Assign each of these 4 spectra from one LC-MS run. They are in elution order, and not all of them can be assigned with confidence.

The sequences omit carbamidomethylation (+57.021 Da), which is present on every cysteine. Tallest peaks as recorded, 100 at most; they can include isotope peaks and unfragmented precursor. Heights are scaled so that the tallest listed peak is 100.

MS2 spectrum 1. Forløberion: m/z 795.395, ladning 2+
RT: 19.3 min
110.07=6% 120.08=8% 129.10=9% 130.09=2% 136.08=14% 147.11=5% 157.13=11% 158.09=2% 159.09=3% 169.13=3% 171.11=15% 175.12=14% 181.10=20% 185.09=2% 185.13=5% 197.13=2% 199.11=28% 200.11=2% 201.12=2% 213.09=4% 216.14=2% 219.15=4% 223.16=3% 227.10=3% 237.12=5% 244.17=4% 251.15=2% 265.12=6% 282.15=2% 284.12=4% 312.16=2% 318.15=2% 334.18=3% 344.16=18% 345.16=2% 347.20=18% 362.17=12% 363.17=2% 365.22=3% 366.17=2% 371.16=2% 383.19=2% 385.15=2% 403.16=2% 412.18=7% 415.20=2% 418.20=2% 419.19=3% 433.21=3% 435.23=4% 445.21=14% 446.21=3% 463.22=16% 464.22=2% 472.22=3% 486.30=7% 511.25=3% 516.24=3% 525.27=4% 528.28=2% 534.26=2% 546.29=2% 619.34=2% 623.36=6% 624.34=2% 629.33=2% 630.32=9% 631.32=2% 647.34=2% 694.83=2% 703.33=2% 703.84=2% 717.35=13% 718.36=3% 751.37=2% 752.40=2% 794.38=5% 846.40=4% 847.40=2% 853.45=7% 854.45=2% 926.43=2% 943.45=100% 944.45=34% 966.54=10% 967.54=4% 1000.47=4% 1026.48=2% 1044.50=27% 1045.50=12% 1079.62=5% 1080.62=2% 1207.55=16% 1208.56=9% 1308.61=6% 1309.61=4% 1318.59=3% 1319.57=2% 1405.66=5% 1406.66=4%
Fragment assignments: -
Candidates, best first: no peptide assigned

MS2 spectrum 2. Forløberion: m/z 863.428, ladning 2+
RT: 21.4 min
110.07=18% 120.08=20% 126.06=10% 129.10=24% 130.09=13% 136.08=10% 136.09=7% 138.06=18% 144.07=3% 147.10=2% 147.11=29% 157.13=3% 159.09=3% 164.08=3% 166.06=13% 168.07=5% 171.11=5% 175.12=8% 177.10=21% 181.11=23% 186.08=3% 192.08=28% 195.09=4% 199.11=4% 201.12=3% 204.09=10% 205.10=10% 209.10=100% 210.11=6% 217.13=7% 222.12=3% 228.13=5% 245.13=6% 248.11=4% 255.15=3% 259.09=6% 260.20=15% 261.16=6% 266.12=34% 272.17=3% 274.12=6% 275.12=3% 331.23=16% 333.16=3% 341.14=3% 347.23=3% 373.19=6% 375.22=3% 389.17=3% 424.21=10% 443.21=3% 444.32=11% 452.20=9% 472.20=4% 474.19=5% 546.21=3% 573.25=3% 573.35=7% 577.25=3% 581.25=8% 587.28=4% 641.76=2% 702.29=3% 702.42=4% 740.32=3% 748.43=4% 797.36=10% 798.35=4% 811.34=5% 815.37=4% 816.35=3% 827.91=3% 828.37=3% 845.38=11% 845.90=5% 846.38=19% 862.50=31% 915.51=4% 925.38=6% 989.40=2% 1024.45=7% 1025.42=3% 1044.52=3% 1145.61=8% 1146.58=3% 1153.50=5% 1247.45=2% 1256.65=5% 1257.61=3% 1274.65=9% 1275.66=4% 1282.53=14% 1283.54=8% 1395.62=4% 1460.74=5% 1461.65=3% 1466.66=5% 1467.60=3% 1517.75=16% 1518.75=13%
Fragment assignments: -
Candidates, best first: not identified

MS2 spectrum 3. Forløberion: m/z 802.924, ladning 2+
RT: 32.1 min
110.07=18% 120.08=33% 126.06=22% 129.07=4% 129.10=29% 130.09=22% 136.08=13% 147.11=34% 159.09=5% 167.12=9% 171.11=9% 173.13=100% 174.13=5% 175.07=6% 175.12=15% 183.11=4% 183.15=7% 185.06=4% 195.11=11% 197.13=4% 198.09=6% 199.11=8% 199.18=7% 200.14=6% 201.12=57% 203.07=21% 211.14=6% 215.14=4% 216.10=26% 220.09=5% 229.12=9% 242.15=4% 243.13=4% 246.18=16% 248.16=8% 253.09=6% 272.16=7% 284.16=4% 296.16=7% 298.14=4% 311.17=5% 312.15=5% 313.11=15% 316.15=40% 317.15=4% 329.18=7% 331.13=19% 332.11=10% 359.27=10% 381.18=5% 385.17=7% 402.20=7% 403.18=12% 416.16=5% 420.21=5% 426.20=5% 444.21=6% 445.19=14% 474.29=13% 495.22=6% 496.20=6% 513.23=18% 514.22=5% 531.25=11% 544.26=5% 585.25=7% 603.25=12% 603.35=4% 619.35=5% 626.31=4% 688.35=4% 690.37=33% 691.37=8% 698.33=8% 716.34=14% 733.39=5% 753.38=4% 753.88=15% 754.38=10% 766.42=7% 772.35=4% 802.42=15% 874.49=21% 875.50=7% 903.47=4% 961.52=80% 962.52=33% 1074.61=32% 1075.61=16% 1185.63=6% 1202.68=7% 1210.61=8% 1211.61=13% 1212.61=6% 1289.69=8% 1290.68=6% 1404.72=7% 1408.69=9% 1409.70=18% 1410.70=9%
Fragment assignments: -
Candidates, best first: unidentified

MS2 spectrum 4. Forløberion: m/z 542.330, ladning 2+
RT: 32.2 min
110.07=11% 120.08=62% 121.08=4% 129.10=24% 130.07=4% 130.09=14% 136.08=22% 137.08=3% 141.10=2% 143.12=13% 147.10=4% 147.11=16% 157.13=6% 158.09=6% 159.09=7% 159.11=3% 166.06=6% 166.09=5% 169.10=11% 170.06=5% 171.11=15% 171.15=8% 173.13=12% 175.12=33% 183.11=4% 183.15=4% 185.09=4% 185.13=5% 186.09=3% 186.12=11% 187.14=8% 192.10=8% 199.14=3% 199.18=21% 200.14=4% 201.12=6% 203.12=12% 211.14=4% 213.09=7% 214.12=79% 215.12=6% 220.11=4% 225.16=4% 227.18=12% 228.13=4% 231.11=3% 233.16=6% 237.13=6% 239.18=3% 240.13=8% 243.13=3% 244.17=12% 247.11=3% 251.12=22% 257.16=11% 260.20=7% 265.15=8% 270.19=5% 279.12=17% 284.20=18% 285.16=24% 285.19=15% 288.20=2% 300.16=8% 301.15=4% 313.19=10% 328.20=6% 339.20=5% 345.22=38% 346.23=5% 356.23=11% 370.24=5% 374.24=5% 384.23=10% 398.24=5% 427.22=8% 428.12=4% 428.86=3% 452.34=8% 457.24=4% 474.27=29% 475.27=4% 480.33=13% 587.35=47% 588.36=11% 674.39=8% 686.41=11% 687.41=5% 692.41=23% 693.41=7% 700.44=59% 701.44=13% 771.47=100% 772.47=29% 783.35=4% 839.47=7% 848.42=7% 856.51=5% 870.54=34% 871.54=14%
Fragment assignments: -
Candidates, best first: unknown

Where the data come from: Peptides were produced with trypsin as the protease. Instrument for these spectra: Q Exactive.